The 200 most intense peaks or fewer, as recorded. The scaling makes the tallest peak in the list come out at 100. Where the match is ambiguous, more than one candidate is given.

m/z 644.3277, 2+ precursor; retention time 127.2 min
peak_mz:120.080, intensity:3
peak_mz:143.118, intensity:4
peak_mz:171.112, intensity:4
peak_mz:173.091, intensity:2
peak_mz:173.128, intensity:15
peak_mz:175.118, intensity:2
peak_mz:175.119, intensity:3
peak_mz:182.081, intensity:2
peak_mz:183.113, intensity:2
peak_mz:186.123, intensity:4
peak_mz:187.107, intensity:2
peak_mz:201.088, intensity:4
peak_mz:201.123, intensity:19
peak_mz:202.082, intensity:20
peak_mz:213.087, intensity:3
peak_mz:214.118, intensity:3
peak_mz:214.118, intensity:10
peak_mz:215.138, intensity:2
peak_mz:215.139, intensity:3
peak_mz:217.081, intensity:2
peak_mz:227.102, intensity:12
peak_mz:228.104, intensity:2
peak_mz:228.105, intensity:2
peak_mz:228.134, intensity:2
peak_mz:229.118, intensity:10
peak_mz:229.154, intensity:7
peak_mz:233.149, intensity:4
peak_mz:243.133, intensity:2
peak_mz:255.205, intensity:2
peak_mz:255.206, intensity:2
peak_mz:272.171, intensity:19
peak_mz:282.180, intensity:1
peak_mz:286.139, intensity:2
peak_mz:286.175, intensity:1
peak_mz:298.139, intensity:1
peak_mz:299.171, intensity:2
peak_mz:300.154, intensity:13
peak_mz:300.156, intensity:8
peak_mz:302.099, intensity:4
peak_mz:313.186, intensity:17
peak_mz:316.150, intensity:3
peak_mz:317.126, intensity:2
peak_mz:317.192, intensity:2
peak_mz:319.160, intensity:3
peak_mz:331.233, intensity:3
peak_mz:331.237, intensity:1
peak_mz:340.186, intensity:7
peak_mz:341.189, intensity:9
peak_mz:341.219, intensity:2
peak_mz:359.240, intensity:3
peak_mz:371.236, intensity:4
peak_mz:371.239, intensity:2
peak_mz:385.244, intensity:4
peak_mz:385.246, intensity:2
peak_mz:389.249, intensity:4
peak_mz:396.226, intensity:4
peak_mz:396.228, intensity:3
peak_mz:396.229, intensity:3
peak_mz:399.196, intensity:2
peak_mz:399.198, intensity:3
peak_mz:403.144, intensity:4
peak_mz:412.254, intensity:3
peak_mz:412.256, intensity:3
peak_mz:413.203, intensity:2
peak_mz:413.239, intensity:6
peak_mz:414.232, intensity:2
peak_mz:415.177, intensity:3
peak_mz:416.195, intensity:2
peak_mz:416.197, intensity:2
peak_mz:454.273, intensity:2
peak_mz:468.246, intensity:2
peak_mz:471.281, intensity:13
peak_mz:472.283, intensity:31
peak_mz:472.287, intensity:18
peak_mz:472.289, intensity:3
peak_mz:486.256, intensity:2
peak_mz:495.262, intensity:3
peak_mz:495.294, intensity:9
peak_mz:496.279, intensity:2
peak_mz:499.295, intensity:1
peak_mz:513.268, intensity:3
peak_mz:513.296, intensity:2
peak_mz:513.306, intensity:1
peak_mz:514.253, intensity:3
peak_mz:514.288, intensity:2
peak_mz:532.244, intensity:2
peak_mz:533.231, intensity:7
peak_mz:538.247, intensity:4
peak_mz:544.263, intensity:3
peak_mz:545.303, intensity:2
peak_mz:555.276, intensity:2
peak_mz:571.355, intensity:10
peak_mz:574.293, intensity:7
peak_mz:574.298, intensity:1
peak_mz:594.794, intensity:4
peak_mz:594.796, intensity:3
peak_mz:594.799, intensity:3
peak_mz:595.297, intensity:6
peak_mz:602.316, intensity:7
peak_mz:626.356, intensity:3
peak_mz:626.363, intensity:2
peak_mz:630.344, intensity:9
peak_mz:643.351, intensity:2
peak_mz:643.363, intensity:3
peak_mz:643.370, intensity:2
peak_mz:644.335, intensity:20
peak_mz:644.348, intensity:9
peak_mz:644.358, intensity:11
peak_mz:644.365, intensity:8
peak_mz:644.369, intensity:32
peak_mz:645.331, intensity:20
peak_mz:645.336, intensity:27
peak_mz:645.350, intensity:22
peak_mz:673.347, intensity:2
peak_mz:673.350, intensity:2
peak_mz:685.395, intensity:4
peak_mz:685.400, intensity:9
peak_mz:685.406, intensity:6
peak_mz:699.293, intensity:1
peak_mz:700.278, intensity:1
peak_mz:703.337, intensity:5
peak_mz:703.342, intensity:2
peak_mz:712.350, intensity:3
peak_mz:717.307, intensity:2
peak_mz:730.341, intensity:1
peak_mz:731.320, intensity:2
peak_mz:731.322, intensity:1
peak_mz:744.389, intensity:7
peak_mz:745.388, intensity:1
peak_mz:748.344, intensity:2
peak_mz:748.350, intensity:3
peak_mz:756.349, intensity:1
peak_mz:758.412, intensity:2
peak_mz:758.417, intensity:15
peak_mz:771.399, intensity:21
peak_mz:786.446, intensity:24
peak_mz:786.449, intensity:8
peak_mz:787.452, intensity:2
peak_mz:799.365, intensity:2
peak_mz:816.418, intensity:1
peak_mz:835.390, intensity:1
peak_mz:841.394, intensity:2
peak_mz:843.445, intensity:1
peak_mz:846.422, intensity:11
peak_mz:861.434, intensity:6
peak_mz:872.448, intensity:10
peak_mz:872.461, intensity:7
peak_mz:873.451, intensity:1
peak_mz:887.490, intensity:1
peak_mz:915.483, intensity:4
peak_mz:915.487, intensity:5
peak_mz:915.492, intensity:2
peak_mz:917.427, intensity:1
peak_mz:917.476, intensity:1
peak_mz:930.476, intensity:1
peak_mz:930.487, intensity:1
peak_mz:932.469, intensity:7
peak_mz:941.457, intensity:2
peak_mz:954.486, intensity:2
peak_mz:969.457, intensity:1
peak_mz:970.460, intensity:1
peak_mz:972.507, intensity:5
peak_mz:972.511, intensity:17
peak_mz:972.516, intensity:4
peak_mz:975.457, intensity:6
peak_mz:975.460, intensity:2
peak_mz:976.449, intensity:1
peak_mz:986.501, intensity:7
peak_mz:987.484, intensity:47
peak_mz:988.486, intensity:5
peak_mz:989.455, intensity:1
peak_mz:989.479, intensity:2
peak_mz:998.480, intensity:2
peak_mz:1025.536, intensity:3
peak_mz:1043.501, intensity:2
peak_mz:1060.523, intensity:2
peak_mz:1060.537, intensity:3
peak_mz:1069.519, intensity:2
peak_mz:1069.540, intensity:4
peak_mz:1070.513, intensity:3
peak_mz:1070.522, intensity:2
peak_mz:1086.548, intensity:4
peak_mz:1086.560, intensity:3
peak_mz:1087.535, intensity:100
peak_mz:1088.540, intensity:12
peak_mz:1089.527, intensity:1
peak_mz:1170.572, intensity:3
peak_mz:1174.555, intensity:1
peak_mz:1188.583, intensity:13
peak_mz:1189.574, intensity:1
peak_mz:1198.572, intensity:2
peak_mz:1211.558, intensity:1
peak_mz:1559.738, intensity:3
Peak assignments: y1 at 175.119, y2 at 272.171, y3 at 371.239, y4 at 472.287, y5 at 571.355, y6 at 685.400, y7 at 786.446, y8 at 915.487, y9 at 972.511, y10 at 1087.535, y11 at 1188.583, y11++ at 594.796, b2 at 201.123, b3 at 316.150, b7 at 717.307, b9 at 917.427, y4-H2O at 454.273, y10-H2O at 1069.519, y10-NH3 at 1070.513, y11-H2O at 1170.572, b2-H2O at 183.113, b3-H2O at 298.139, b7-H2O at 699.293, b7-NH3 at 700.278, b10-H2O at 998.480, a2 at 173.128, int(DGE) at 302.099, int(TDGE) at 403.144, int(NVTV) at 414.232, y7 13C at 787.452, y10-H2O 13C at 1070.522, y10 13C at 1088.540
Suggested sequence: VTDGETNVTVPR
How sure: very strong
Elemental formula: C53H90N16O21 | Calculated monoisotopic mass: 1286.6466 Da | Error: -4.5 ppm | Explained intensity: 28% | Bond coverage: 11 of 11 | From protein: DNA topoisomerase 1 (topA, A0A0V8RZH2) | Organism: Schaalia odontolytica | Measured neutral mass: 1286.641 Da | Termini: one end was not made by the enzyme | Stretches of unproven order: none

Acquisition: The biological source of the sample is Schaalia odontolytica. Sample conditions: material: cell wall; medium: brain heart infusion (BHI) broth; time: 24 h growth; extract: mutanolysin-released cell wall proteins. Proteolytic enzyme: trypsin. Instrument of acquisition: Orbitrap Fusion.